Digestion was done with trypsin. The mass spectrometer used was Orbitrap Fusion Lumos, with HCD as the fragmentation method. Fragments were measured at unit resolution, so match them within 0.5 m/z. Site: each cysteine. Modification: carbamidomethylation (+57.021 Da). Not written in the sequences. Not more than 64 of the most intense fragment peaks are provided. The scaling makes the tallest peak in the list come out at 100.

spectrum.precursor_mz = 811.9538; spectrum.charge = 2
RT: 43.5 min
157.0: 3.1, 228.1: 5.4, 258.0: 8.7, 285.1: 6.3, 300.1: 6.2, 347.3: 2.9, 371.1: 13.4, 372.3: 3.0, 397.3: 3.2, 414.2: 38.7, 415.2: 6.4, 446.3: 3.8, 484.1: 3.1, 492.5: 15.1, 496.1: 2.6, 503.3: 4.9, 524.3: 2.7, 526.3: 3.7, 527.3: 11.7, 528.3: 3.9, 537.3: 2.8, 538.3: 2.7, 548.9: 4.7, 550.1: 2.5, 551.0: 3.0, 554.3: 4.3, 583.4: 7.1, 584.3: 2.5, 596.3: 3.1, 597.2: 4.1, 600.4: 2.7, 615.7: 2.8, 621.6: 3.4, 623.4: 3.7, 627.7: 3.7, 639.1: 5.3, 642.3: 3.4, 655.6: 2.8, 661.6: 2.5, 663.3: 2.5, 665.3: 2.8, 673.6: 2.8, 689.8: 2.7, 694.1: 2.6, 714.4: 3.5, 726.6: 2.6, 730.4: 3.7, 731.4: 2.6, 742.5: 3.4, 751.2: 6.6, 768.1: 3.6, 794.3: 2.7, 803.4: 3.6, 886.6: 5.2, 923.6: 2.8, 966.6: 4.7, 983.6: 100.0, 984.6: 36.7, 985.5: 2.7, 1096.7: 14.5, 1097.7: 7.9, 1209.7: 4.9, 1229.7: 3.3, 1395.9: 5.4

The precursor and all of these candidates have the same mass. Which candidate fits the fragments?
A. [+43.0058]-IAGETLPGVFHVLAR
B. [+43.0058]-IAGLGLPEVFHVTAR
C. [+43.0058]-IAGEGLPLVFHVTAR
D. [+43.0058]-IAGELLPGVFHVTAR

D fits best. Per candidate, the matched b and y ions number 10 for A, 14 for B, 15 for C and 19 for D.

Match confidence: probable
Fragment assignments: 285.1 -> b3, 347.3 -> y3, 414.2 -> b4, 415.2 -> b4 iso1, 446.3 -> y4, 492.5 -> y9^2, 527.3 -> b5, 528.3 -> b5 iso1, 548.9 -> y10^2, 583.4 -> y5, 584.3 -> y5 iso1, 730.4 -> y6, 886.6 -> y8, 966.6 -> y9-NH3, 983.6 -> y9, 984.6 -> y9 iso1, 1096.7 -> y10, 1097.7 -> y10 iso1, 1209.7 -> y11, 1395.9 -> y13